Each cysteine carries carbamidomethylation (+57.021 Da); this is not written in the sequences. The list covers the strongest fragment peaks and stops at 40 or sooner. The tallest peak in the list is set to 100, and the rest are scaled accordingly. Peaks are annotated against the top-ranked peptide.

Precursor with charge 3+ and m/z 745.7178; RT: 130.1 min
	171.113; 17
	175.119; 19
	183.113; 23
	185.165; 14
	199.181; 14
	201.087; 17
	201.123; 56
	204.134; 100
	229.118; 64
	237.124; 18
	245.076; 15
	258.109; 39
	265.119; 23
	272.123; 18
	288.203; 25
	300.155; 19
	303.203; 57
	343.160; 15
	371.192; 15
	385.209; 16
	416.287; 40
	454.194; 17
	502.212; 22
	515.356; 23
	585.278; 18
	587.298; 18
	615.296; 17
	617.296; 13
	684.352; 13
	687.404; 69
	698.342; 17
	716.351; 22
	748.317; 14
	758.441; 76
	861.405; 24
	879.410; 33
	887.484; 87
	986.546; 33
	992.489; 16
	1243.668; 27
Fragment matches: 171.11 [internal GI] | 201.09 [internal AE] | 201.12 [a2] | 204.13 [y2] | 229.12 [b2] | 237.12 [internal TY-CO] | 245.08 [internal DE] | 258.11 [internal GAE] | 265.12 [internal TY] | 272.12 [internal GDV] | 300.16 [internal AEV] | 303.20 [y3] | 343.16 [internal AGDV] | 371.19 [internal IGAE] | 385.21 [internal GDVL] | 416.29 [y4] | 502.21 [b5] | 515.36 [y5] | 615.30 [b6] | 687.40 [y7] | 698.34 [b7-H2O] | 716.35 [b7] | 758.44 [y8] | 861.41 [b8-H2O] | 879.41 [b8] | 887.48 [y9] | 986.55 [y10] | 992.49 [b9] | 1243.67 [y13]
Best hit: LDESGITYIGAEVEAGDVLVGK
Match confidence: 99%
PTMs: none
Molecular formula: C98H159N23O36
Calculated mass: 2234.1318 Da
Precursor mass error: -0.1 ppm
Cleavages seen: 14 of 21
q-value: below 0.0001
Protein's organism: Cupriavidus metallidurans

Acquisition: Sample source (organism): Cupriavidus metallidurans CH34. Sample details: medium: Tris-buffered mineral salt medium with sodium gluconate. Digested with trypsin. These are HCD spectra acquired on Orbitrap Exploris 480.